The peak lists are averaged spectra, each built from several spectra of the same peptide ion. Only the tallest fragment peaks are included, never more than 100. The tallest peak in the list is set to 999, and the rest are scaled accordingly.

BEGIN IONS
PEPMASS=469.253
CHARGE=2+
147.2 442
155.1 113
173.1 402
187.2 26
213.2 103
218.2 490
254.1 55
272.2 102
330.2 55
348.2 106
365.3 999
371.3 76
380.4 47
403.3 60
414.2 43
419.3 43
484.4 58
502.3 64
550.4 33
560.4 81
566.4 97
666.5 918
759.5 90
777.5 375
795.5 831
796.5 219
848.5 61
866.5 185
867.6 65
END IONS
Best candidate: AAETSIFAK (prob. 0.99)
Mods: none
Elemental formula: C42H68N10O14
Calculated mass: 936.4916 Da
Annotated peaks:
147.2,y1
218.2,y2
365.3,y3
666.5,y6
795.5,y7
866.5,y8
272.2,b3
348.2,y3-NH3
848.5,y8-H2O
254.1,b3-H2O
796.5,y7 13C
867.6,y8 13C

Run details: Sample species: Zea mays. Fragmentation method: HCD. Fragment m/z values are accurate only to about 0.5.